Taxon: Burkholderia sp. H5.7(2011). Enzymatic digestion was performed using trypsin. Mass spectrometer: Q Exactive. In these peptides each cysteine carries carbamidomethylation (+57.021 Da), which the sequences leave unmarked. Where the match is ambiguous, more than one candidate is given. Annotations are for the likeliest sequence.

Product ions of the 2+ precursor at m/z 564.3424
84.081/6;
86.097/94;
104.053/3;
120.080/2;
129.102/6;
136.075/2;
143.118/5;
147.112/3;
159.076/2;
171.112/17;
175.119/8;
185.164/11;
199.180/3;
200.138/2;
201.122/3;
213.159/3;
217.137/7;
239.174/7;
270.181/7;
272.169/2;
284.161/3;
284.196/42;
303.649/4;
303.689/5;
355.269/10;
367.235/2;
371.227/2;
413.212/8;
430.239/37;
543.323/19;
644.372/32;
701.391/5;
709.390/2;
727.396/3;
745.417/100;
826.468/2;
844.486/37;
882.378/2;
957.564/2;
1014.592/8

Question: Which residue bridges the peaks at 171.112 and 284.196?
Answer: The observed gap, 113.084, agrees with the residue mass of leucine or isoleucine (L/I), 113.084.

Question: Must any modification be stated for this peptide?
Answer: No modifications to list.

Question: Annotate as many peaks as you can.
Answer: 745.417 is y7, 86.097 is imm. L/I, 284.196 is b3, 430.239 is y4, 844.486 is y8, 644.372 is y6, 543.323 is y5, 171.112 is b2, 185.164 is int LV-CO, 1014.592 is y10, 413.212 is y4-NH3, 175.119 is y1, 270.181 is int GLV, 143.118 is a2, 213.159 is int LV, 201.122 is int VT, 159.076 is int SA, 371.227 is int GLVT, 272.169 is y5++, 826.468 is y8-H2O, 957.564 is y9

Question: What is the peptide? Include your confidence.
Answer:
- LGLVTTLPSAR, 99%

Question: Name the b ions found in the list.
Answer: b2 and b3.

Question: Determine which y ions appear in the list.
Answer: y1, y4, y5, y6, y7, y8, y9 and y10.

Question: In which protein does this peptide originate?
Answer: Phosphatase (WS90_01665, A0A124SN70, Burkholderia cepacia), residues 47 to 57.